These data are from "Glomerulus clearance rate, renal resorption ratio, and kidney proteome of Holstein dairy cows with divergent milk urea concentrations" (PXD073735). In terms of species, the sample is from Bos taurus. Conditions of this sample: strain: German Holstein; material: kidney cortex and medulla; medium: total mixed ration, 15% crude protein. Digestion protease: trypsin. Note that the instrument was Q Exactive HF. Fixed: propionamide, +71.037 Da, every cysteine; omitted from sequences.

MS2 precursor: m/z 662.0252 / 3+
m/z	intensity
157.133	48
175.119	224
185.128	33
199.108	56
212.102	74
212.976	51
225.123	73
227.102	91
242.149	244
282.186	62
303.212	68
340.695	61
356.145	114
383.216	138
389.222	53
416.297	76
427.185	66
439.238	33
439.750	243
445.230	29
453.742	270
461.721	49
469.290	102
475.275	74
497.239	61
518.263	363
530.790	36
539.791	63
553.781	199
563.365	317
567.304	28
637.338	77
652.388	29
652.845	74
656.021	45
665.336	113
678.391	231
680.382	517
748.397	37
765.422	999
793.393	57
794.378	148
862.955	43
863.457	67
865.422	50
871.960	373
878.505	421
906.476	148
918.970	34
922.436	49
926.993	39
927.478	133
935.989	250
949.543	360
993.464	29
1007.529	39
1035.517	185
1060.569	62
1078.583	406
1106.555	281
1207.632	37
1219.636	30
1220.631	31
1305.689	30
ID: IQARPNPEEALSDFLKR
Conf.: 99%
PTMs: none
Chemical formula: C87H142N26O27
Monoisotopic mass: 1983.0538 Da
Precursor mass error: -0.0 ppm
Bonds covered: 14 of 16
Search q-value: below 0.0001
Organism: Bos taurus
Observed mass: 1983.054 Da
Fragment matches:
* 175.12 = y1 +R
* 303.21 = y2 +K
* 416.30 = y3 +L
* 563.37 = y4 +F
* 282.19 = y4++
* 678.39 = y5 +D
* 765.42 = y6 +S
* 383.22 = y6++
* 878.51 = y7 +L
* 949.54 = y8 +A
* 475.28 = y8++
* 1078.58 = y9 +E
* 539.79 = y9++
* 1207.63 = y10 +E
* 652.85 = y11++ +P
* 871.96 = y15++
* 935.99 = y16++ +Q
* 242.15 = b2 +IQ
* 469.29 = b4 +AR
* 680.38 = b6 +PN
* 340.70 = b6++
* 389.22 = b7++ +P
* 906.48 = b8 +E
* 453.74 = b8++
* 1035.52 = b9 +E
* 518.26 = b9++
* 1106.56 = b10 +A
* 553.78 = b10++
* 1219.64 = b11 +L
* 748.40 = y6-NH3
* 1060.57 = y9-H2O
* 530.79 = y9-H2O++
* 862.96 = y15-H2O++
* 927.48 = y16-NH3++
* 225.12 = b2-NH3
* 445.23 = b8-NH3++
* 652.39 = a6
* 1007.53 = a9
* 656.02 = parent-H2O+++
* 157.13 = internal AL-CO
* 185.13 = internal AL
* 199.11 = internal PE-CO
* 212.10 = internal PN
* 227.10 = internal PE
* 356.15 = internal PEE
* 439.24 = internal ARPN
* 863.46 = y15-H2O++ iso1
* 1220.63 = b11 iso1